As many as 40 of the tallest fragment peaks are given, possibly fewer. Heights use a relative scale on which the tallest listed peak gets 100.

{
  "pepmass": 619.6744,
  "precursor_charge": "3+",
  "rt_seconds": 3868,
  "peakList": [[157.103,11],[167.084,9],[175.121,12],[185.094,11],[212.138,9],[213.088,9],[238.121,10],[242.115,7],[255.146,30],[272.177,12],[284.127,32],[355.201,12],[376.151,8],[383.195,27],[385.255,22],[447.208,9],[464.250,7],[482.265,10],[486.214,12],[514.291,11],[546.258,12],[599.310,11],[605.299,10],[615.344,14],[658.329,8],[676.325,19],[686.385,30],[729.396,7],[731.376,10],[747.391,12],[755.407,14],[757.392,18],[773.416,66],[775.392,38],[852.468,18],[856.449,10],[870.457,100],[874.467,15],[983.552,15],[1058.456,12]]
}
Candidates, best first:
#1 KTYPDAVVLPSATELPR	99%
Formula: C84H137N21O26; Precursor mass error: -1.6 ppm; Explained intensity: 74%; Bonds covered: 12 of 16; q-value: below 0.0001; Observed mass: 1856.001 Da; Stretches of unproven order: K1-D5
Matched peaks:
- y1, 175.121
- y2, 272.177
- y3, 385.255
- y4, 514.291
- y5, 615.344
- y6, 686.385
- y7, 773.416
- y8, 870.457
- y9, 983.552
- b5, 605.299
- b6, 676.325
- b7, 775.392
- b8, 874.467
- y2-NH3, 255.146
- y7-H2O, 755.407
- y8-H2O, 852.468
- b2-H2O, 212.138
- b6-H2O, 658.329
- b7-H2O, 757.392
- b8-H2O, 856.449
- internal-PD, 213.088
- internal-YPD, 376.151
- internal-PDAV, 383.195
- internal-PDAVV, 482.265

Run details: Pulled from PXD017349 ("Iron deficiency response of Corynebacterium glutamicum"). Origin (species): Corynebacterium glutamicum ATCC 13032. Cells disrupted by bead beating; soluble proteins digested in solution with trypsin; ultrafiltered through a 10 kDa filter; nanoLC-MS/MS shotgun (DDA) and SWATH-MS on a TripleTOF 6600. Sample details: strain: ATCC 13032; genotype: wild type; material: cells; medium: glucose minimal medium; time: late exponential phase; treatment: regular iron; dose: 36 µM iron. Digestion enzyme: trypsin. What were the spectra measured on? TripleTOF 6600.